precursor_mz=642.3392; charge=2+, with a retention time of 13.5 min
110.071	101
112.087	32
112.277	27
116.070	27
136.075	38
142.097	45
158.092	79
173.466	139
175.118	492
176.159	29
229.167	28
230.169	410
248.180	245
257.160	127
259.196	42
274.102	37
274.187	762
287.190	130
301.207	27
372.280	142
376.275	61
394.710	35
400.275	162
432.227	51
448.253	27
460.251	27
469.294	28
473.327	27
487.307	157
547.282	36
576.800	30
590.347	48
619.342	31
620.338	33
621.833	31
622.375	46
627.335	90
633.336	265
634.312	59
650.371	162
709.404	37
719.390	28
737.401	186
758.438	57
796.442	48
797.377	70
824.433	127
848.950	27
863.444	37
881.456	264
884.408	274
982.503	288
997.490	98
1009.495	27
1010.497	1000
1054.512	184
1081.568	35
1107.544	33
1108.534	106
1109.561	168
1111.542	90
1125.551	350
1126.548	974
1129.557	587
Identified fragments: immonium R-17 (112.087) | immonium Y (136.075) | y1-17 (158.092) | y1 (175.118) | intact tag (230.169) | y2-17 (257.160) | a1 (259.196) | SGE internal (274.102) | y2 (274.187) | b1 (287.190) | a2 (372.280) | b2 (400.275) | y4 (460.251) | b3-18 (469.294) | b3 (487.307) | y5 (547.282) | a4 (622.375) | precursor-18(2+) (633.336) | y6 (634.312) | b4 (650.371) | a5 (709.404) | b5-18 (719.390) | b5 (737.401) | a6 (796.442) | y7 (797.377) | b6 (824.433) | b7-18 (863.444) | b7 (881.456) | y8 (884.408) | a8 (982.503) | y9 (997.490) | b8 (1010.497) | a9 (1081.568) | b9 (1109.561)
Best candidate: [TMT6plex]-GISYSSGEVR
Probability: 99%
PTMs: a TMT 6/10/11-plex tag on the N-terminus; Elemental formula: C52[13C]4H91N14[15N]O19; Precursor mass error: -6.4 ppm; Bond coverage: 9 of 9; Protein match: Phospholipid metabolism enzyme regulator (CTHT_0063800, G0SEH8); Residues: 892-901; Organism: Chaetomium thermophilum; Neutral mass: 1282.664 Da

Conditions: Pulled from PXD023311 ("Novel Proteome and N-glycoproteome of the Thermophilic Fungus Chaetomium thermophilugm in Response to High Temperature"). Species of origin: Thermochaetoides thermophila. Sample details: strain: CGMCC 3.17990; material: mycelium; medium: CCM medium; time: 3 days growth; temperature: 30, 50 and 55 °C mixed in one TMT set; fraction: 18. Proteins were proteolysed with trypsin. Fragment spectra were generated by HCD and measured on Q Exactive Plus.